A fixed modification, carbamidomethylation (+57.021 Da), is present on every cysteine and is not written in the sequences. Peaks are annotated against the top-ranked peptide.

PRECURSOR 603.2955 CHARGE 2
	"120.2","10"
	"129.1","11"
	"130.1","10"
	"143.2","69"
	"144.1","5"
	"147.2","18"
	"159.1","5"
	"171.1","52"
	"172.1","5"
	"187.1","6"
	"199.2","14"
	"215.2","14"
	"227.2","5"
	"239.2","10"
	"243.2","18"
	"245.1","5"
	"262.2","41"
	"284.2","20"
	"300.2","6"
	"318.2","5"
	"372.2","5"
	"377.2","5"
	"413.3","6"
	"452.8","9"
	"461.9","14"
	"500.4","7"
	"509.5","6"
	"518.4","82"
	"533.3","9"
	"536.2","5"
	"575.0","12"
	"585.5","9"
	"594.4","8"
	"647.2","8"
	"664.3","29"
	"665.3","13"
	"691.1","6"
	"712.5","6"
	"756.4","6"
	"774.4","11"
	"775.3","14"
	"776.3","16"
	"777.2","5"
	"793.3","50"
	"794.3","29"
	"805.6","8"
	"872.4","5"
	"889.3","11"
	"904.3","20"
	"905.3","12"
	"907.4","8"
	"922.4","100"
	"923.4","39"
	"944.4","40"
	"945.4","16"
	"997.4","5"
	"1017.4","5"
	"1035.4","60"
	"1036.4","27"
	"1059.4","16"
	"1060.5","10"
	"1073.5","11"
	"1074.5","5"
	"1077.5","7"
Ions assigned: y1-18 (129.1); a2 (143.2); y1 (147.2); b2 (171.1); y2-17 (245.1); y2 (262.2); b3 (284.2); y3 (377.2); b4 (413.3); y7-18^2 (452.8); y7^2 (461.9); y8^2 (518.4); y4 (533.3); y9^2 (575.0); prec-18^2 (594.4); y5-17 (647.2); y5 (664.3); y5 isotope (665.3); y6-18 (775.3); y6-17 (776.3); y6-17 isotope (777.2); y6 (793.3); y6 isotope (794.3); y7-18 (904.3); y7 (922.4); y7 isotope (923.4); b8 (944.4); b8 isotope (945.4); y8-18 (1017.4); y8 (1035.4); y8 isotope (1036.4); b9 (1059.4); b9 isotope (1060.5)
Candidate: GLLEEMRDDK - high, 99%
PTMs: none; Precursor mass error: +0.5 ppm; Explained intensity: 78%; Cleavages seen: 9 of 9; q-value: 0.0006; From protein: Myosin-2 (MYH2, Q9UKX2); Taxon: Homo sapiens; Precursor neutral mass: 1204.576 Da; Cleavage: one end was not made by the enzyme; Stretches of unproven order: none

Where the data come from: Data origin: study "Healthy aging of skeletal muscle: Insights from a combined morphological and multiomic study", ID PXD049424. The sample was sourced from Homo sapiens. Sample conditions: material: skeletal muscle biopsy; clinical group: healthy (no neuromuscular disorder); extract: whole tissue protein lysate, tryptic digest. Digestion enzyme: trypsin. These are HCD spectra acquired on Orbitrap Fusion Lumos. The fragment scans are low resolution (about ±0.5 m/z).